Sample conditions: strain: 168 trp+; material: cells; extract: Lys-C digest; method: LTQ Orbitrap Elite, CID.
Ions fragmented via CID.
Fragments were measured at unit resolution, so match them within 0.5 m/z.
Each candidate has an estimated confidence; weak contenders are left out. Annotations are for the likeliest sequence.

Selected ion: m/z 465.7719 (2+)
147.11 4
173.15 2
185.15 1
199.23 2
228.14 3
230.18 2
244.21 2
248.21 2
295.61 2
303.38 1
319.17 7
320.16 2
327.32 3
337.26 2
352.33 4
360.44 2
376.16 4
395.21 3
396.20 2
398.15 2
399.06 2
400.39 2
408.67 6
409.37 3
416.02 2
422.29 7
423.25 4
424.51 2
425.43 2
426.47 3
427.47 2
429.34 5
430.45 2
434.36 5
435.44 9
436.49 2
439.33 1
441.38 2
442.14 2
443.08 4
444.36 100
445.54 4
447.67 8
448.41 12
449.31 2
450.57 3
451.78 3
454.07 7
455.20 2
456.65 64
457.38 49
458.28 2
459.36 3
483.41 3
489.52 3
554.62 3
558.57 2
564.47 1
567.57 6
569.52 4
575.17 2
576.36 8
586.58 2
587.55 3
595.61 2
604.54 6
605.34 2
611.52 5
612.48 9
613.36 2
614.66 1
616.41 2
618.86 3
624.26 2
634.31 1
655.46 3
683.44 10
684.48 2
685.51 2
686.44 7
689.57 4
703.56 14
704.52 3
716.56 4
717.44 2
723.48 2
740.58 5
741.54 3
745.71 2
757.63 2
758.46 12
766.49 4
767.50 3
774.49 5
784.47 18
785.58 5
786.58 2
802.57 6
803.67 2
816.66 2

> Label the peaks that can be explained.
147.11 = y_1; 248.21 = y_2; 319.17 = y_3; 448.41 = y_4; 604.54 = y_5; 703.56 = y_6; 816.66 = y_7; 228.14 = b_2; 327.32 = b_3; 483.41 = b_4; 612.48 = b_5; 683.44 = b_6; 784.47 = b_7; 685.51 = y_6-H2O; 766.49 = b_7-H2O; 456.65 = parent-H2O^2+; 449.31 = y_4 isotope; 605.34 = y_5 isotope; 613.36 = b_5 isotope; 684.48 = b_6 isotope; 704.52 = y_6 isotope; 785.58 = b_7 isotope

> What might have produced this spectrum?
[Carbamyl]-ALVREATK (85%)

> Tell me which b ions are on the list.
b2, b3, b4, b5, b6 and b7.